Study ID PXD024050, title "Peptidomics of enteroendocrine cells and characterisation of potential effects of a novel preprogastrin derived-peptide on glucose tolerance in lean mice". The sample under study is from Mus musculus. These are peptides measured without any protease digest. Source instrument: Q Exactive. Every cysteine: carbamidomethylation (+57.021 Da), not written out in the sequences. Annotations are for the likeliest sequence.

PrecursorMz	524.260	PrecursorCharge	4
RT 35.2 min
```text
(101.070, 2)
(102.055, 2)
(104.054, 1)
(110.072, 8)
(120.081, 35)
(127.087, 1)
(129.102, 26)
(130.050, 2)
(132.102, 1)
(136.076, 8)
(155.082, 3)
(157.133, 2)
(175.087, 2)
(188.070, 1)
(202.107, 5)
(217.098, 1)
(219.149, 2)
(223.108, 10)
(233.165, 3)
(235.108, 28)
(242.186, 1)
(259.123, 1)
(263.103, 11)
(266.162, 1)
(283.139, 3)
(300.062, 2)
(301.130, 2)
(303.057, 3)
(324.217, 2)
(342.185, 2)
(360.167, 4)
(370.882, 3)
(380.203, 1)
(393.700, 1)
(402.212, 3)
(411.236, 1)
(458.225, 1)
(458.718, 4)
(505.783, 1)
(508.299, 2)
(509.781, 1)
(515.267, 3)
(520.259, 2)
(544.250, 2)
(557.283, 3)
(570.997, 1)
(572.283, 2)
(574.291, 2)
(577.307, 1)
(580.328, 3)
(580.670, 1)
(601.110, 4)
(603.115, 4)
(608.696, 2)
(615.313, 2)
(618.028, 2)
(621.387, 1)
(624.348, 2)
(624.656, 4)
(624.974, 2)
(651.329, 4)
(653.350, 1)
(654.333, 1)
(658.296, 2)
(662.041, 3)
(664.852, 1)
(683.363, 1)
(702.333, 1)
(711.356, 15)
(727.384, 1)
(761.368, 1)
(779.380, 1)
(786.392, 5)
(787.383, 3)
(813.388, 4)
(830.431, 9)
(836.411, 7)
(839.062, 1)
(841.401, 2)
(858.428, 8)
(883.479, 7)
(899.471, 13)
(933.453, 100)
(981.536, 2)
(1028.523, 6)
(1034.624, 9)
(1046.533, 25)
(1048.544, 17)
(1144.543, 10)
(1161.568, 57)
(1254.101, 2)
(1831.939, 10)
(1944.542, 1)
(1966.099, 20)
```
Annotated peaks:
imm. Q 101.070
imm. H 110.072
imm. F 120.081
int PG-28 127.087
imm. Y 136.076
int PG 155.082
y2 223.108
a2 235.108
int LK 242.186
b2 263.103
int HK 266.162
int PGQ 283.139
int YH 301.130
y3 360.167
int KNH 380.203
int PGQK 411.236
y8-17^2 458.718
int KNHK 508.299
b8-17^2 515.267
int HKYD 544.250
int QKYH 557.283
b9-18^2 572.283
b15^3 624.656
y5 651.329
int PGQKYH 711.356
y6 779.380
b13^2 786.392
y7 836.411
b7 883.479
y8 933.453
b8-18 1028.523
b8 1046.533
b9-17 1144.543
b9 1161.568
y15 1831.939
Sequence: DFLKNHKYDPGQKYHFG
Confidence: almost certain
Molecular formula: C98H136N26O26; Calculated mass: 2093.0119 Da; Share of listed intensity explained: 65%; Backbone bonds with an ion: 10 of 16; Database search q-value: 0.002; From protein: Gastricsin (Pgc, Q9D7R7); Observed mass: 2093.011 Da